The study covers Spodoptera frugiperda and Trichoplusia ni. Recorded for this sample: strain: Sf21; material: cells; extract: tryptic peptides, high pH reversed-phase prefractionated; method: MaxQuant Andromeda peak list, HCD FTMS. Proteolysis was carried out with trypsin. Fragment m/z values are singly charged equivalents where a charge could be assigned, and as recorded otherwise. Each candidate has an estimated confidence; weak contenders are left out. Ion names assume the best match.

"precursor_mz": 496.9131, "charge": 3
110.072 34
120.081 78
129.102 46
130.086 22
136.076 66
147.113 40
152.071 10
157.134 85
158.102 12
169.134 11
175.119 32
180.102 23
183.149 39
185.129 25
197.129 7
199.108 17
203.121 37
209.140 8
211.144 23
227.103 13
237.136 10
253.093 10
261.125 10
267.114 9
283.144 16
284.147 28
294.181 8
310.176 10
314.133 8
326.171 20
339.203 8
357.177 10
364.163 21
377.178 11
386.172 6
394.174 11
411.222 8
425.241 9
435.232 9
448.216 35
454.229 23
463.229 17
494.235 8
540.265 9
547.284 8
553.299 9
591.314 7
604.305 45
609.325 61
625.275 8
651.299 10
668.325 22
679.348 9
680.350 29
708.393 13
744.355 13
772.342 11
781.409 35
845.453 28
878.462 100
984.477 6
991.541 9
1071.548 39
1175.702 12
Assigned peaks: immonium F at 120.081 | y6 at 604.305 | y4 at 448.216 | immonium H at 110.072 | y1 at 175.119 | a6 at 744.355 | b6 at 772.342 | y3 at 377.178 | y5 at 547.284 | b5 at 625.275 | b4 at 494.235
Peptide matches:
1) LQHDMFIGVASDR | 0.99
Modifications: none
Monoisotopic mass: 1487.7191 Da
Observed mass: 1487.717 Da
Order not fixed by the main ion series: L1-D4, S11-D12